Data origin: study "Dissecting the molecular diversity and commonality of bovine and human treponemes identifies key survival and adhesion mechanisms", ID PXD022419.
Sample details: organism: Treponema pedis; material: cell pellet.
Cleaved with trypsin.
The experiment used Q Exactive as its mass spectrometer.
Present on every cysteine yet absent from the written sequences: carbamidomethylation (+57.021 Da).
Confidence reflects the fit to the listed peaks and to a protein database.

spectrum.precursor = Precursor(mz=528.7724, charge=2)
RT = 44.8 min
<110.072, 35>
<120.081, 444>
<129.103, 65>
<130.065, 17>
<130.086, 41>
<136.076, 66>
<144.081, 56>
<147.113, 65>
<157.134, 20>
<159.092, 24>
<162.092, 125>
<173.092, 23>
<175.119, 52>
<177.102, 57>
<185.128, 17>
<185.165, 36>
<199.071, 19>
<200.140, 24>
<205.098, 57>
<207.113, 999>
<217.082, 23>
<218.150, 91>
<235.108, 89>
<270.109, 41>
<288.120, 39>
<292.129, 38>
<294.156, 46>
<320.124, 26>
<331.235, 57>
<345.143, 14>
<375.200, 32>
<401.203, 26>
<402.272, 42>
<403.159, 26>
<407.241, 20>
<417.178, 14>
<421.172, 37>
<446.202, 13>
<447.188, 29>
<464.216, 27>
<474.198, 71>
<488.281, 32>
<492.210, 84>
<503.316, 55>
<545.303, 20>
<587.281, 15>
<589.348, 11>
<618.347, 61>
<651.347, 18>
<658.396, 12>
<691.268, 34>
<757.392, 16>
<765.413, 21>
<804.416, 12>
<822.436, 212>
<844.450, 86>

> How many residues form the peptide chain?
Residue count: 10.

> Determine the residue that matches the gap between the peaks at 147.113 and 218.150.
Gap 71.037: alanine (A), residue mass 71.037.

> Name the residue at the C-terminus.
Lysine, i.e. K.

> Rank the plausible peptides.
#1 SFGFDTAIAK (secure, 99%)

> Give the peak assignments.
a2 at 207.113, F immonium at 120.081, y8 at 822.436, y2 at 218.150, b2 at 235.108, y1 at 147.113, y1-H2O at 129.103, y6 at 618.347, int. FG-CO at 177.102, y3 at 331.235, int. FG at 205.098, y5 at 503.316, y4 at 402.272, y1-NH3 at 130.086, int. DTA-H2O at 270.109, int. DTA at 288.120, b3 at 292.129, int. GFDT at 421.172, int. GFD at 320.124, int. DTAI at 401.203, y2-H2O at 200.140, int. DT at 217.082, int. TA at 173.092, y7 at 765.413, int. AI-CO at 157.134, int. DT-H2O at 199.071, int. AI at 185.128
Looks chimeric with: GVHIVTVNDYLAER, charge 3, m/z 529.28; its peaks: y1 at 175.119, b3 at 294.156, y3 at 375.200, b4 at 407.241, y4 at 488.281, y5 at 651.347